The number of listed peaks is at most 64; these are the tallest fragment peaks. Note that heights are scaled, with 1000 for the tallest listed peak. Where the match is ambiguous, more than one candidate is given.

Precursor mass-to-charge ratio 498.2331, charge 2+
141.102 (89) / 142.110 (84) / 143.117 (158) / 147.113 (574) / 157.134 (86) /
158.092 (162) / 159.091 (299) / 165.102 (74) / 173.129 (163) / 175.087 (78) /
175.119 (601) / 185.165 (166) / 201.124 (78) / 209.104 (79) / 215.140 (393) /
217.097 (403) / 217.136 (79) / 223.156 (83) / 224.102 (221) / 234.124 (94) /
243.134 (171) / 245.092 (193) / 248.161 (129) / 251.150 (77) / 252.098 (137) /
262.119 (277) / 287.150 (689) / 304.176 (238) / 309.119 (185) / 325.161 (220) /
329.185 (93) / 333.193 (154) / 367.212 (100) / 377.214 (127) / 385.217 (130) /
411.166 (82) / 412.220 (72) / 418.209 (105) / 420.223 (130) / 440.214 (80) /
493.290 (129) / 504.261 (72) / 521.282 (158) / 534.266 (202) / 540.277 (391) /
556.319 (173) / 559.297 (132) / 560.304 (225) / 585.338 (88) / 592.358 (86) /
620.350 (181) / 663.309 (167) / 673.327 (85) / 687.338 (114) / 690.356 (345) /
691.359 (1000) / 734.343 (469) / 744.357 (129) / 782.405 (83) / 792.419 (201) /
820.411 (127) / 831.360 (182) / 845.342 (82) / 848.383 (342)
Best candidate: FNAENSWK [0.99]
Mods: none | Molecular formula: C45H62N12O14 | Calculated mass: 994.4508 Da | Precursor error: +0.8 ppm | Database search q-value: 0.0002 | Species: Rattus norvegicus | Measured neutral mass: 994.452 Da
Annotated peaks:
147.113	y1
333.193	y2
420.223	y3
534.266	y4
663.309	y5
734.343	y6
848.383	y7
262.119	b2
831.360	y7-NH3
245.092	b2-NH3
234.124	a2
159.091	immonium W

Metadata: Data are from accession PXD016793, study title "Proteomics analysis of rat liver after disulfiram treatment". Sampled organism(s): Rattus norvegicus. Experimental condition: strain: Sprague-Dawley; material: liver; treatment: none (standard diet alone); dose: 0 mg/kg body weight; medium: standard diet; time: 12 weeks. Enzymatic digestion was performed using trypsin. Spectra from Q Exactive, fragmentation method HCD.